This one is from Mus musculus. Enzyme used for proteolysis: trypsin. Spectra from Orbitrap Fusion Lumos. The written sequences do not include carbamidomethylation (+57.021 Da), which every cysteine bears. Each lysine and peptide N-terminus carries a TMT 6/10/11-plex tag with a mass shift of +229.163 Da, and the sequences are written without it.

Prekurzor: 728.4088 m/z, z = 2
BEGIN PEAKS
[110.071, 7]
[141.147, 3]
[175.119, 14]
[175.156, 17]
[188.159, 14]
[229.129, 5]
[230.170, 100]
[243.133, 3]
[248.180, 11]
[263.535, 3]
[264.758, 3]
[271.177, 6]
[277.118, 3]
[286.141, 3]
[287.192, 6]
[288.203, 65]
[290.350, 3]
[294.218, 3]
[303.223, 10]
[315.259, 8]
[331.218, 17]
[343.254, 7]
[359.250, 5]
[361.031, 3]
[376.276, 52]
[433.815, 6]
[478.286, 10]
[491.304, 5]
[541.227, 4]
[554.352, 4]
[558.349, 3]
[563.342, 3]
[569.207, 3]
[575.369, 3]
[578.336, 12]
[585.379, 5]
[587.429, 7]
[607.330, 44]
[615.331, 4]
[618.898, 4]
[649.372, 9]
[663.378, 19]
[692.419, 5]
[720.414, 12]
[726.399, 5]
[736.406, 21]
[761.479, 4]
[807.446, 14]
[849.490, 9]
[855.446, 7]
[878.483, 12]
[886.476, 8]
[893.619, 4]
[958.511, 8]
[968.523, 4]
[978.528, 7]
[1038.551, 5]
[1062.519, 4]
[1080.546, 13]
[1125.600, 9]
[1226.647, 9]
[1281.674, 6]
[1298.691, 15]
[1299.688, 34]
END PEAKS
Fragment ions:
376.276 → y1
491.304 → y2
578.336 → y3
649.372 → y4
736.406 → y5
849.490 → y6
978.528 → y7
1125.600 → y8
331.218 → b1
478.286 → b2
607.330 → b3
720.414 → b4
807.446 → b5
878.483 → b6
1080.546 → b8
359.250 → y1-NH3
303.223 → a1
692.419 → a4
230.170 → whole tag
Ranking:
- TFEISASDK	0.99
Modified residues: only the fixed ones; Elemental formula: C59[13C]8H108N12[15N]2O21; Mass error: +0.5 ppm; Bonds covered: 8 of 8; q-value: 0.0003; Taxon: Mus musculus; Measured neutral mass: 1454.803 Da; Stretches of unproven order: none